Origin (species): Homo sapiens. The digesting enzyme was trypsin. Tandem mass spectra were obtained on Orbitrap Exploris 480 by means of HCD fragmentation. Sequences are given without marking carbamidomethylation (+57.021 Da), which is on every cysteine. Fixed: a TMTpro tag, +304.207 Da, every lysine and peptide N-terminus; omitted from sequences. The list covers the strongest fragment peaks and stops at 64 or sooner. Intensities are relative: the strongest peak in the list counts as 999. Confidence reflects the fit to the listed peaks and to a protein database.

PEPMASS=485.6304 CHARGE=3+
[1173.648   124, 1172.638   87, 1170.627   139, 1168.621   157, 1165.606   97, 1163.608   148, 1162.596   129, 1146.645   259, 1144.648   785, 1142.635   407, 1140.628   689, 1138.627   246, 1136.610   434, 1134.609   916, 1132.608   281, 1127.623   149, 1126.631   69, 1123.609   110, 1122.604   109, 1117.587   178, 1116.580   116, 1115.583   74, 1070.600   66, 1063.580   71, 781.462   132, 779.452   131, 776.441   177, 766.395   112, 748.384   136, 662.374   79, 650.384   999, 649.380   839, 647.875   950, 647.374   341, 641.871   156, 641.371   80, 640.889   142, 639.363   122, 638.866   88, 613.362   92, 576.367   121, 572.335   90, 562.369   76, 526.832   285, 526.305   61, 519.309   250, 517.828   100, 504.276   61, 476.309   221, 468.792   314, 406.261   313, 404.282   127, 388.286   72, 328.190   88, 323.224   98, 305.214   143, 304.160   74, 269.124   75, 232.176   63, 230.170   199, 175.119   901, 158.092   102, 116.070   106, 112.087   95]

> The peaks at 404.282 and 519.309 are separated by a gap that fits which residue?
The step is 115.027; aspartate (D) has residue mass 115.027 and matches it.

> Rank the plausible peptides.
#1 VDKTVER | 0.99

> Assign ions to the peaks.
imm(R-NH3) = 112.087; y(1)-NH3 = 158.092; y(1) = 175.119; y(2) = 304.160; intact tag = 305.214; b(1) = 404.282; y(5)^2 = 468.792; b(3)^2 = 476.309; y(4) = 504.276; b(4)-H2O^2 = 517.828; b(2) = 519.309; y(6)^2 = 526.305; b(4)^2 = 526.832; b(5)^2 = 576.367; b(6)^2 = 640.889

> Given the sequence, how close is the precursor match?
With a calculated m/z of 485.6323, the error comes to -3.8 ppm.

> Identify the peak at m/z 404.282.
Ion b(1) is the peak at m/z 404.282: the first residue (V), charge 1+.

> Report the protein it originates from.
Immunoglobulin heavy constant gamma 2 (IGHG2, P01859), residues 94 to 100.

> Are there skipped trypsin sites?
1 (after K3).